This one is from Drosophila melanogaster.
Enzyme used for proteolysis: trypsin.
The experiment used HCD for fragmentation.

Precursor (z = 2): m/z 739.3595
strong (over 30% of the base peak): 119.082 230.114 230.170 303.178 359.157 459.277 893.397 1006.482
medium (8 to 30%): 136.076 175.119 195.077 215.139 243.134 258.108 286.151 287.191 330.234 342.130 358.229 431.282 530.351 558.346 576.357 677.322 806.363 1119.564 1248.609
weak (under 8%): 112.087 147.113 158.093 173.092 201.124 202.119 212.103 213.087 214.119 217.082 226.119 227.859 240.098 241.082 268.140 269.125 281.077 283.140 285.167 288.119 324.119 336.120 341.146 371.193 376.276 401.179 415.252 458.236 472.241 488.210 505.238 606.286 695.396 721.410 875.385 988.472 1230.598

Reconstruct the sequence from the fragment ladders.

Precursor (2+) at m/z 739.3595: neutral mass 1476.704 Da.

y series | from C-terminus | start H2O + H+ (19.018):
y1 175.119: +156.101 = R
y2 303.178: +128.059 = Q
y4 505.238: +202.060 = perhaps A + M, or D + S (order unknown)
y5 606.286: +101.048 = T
y6 677.322: +71.036 = A
y7 806.363: +129.041 = E
y8 893.397: +87.034 = S
y9 1006.482: +113.085 = L/I
y10 1119.564: +113.082 = L/I
y11 1248.609: +129.045 = E
Step from the last y ion to MH+: 229.10 = perhaps Q + T (order unknown)

b series from the N-terminal end, starting value H+ (1.007):
b2 230.114: +229.107 = perhaps Q + T (order unknown)
b3 359.157: +129.043 = E
b4 472.241: +113.084 = L/I

So far the sequence reads [229.107]ELLSEAT[202.060]QR, with masses in place of the unread parts. L stands for leucine or isoleucine, which have the same mass.

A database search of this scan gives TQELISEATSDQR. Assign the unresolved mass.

Gap 229.107 -> TQ (229.106)
Gap 202.060 -> SD (202.059)
The whole peptide comes to 1476.706 Da, against 1476.704 measured.

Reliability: firm
Matched peaks:
mz,ion
112.087,imm R-NH3
158.093,y1-NH3+
173.092,AT internal
175.119,y1+
201.124,IS internal
202.119,a2+
212.103,b2-H2O+
213.087,b2-NH3+
215.139,EL-CO internal
217.082,SE internal
230.114,b2+
240.098,QE-H2O internal
243.134,EL internal
258.108,QE internal
285.167,y2-H2O+
286.151,y2-NH3+
288.119,SEA internal
303.178,y2+
341.146,b3-H2O+
342.130,b3-NH3+
359.157,b3+
371.193,QEL internal
401.179,y3-NH3+
472.241,b4+
488.210,y4-NH3+
505.238,y4+
606.286,y5+
677.322,y6+
806.363,y7+
875.385,y8-H2O+
893.397,y8+
988.472,y9-H2O+
1006.482,y9+
1119.564,y10+
1230.598,y11-H2O+
1248.609,y11+